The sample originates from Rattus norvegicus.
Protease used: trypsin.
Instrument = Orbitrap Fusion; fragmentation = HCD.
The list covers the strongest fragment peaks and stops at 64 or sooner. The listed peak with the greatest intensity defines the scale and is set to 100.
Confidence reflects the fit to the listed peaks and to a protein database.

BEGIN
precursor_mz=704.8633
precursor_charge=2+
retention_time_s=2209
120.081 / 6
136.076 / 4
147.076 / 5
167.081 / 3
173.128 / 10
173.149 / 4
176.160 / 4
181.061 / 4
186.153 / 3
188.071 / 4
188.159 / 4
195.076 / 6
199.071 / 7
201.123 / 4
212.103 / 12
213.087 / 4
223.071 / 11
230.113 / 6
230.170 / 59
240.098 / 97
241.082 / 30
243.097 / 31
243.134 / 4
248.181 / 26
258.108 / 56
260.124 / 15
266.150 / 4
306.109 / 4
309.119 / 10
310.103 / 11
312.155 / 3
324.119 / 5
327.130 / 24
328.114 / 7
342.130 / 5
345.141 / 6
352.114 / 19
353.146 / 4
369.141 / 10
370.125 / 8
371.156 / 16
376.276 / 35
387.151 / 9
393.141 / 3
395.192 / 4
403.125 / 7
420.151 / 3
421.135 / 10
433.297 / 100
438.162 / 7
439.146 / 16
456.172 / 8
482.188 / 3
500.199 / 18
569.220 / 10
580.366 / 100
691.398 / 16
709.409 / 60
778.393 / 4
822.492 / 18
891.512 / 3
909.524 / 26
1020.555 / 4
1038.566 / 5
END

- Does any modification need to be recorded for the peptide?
  Affirmative: acetylation on the N-terminus and a TMT 6/10/11-plex tag on K10.

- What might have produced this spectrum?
  [+42.0106]-AEQESLEFGK[+229.1629] (prob. 0.99)

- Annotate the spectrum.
  376.276 (y1 +K[+229.1629]); 433.297 (y2 +G); 580.366 (y3 +F); 709.409 (y4 +E); 822.492 (y5 +L); 909.524 (y6 +S); 1038.566 (y7 +E); 243.097 (b2 +[+42.0106]-AE); 371.156 (b3 +Q); 500.199 (b4 +E); 691.398 (y4-H2O); 891.512 (y6-H2O); 1020.555 (y7-H2O); 353.146 (b3-H2O); 482.188 (b4-H2O); 569.220 (b5-H2O); 173.128 (internal SL-CO); 201.123 (internal SL); 230.113 (internal EQ-CO); 240.098 (internal EQ-H2O); 243.134 (internal LE); 258.108 (internal EQ); 327.130 (internal QES-H2O); 345.141 (internal QES); 369.141 (internal EQE-H2O); 387.151 (internal EQE); 120.081 (imm. F); 230.170 (intact tag)

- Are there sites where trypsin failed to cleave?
  It has none.

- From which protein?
  Unconventional myosin-Id (Myo1d, Q63357), residues 2 to 11.

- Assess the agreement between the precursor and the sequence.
  theoretical_mz=704.8615; error=+2.5 ppm.